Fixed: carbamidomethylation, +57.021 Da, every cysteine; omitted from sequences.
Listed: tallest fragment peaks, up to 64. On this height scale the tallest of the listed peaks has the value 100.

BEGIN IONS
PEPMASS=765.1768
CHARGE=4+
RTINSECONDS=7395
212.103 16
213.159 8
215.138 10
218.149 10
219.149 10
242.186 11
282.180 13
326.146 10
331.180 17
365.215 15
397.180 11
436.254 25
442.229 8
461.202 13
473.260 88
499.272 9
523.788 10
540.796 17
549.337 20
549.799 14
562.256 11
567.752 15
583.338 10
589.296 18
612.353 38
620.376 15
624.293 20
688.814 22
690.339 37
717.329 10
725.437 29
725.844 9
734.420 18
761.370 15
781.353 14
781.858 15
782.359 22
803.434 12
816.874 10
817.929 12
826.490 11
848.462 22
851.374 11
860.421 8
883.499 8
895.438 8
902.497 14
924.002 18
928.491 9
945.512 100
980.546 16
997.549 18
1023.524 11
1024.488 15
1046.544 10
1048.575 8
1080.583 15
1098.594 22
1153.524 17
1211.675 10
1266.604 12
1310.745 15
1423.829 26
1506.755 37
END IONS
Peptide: KMAPALLTGNTIVIKPSEFTPNNAIAFAK, 0.99
PTMs: none
Elemental formula: C140H229N35O39S
Matched intensity: 68%
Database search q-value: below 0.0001
Protein: Lactaldehyde dehydrogenase (aldA, P25553)
Taxon: Escherichia coli
Peak identities:
m/z 945.512: y9
m/z 473.260: y9++
m/z 612.353: b6
m/z 1506.755: y14
m/z 725.437: b7
m/z 1423.829: b14
m/z 436.254: y4
m/z 848.462: y8
m/z 1098.594: b11
m/z 549.337: y5
m/z 734.420: y7
m/z 924.002: y17++
m/z 997.549: b10
m/z 540.796: b11-H2O++
m/z 331.180: b3
m/z 212.103: PN internal
m/z 980.546: y18++
m/z 1080.583: b11-H2O
m/z 620.376: y6
m/z 1310.745: b13
m/z 365.215: y3
m/z 549.799: b11++
m/z 282.180: PAL internal
m/z 461.202: PSEF internal
m/z 817.929: y15++
m/z 397.180: PNNA internal
m/z 826.490: b8
m/z 242.186: IK internal
m/z 523.788: y10++
m/z 326.146: PNN internal
m/z 215.138: LT internal
m/z 218.149: y2
m/z 1211.675: b12
m/z 499.272: b5
m/z 928.491: y9-NH3
m/z 1048.575: b20-NH3++
m/z 213.159: IV internal
m/z 442.229: KPSE internal
m/z 883.499: b9
Looks chimeric with: HMTADAAAHEVIEGQASALEELDDEYLK, 4+, precursor 764.86. Ions: y6 782.359, y7 895.438, y9 1153.524, y10 1266.604

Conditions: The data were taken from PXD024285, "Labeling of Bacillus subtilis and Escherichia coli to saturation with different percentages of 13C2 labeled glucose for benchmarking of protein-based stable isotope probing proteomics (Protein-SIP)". Organisms in this study: Escherichia coli and Bacillus subtilis subsp. subtilis 6051-HGW. The digesting enzyme was trypsin. The mass spectrometer used was Q Exactive Plus, with HCD as the fragmentation method.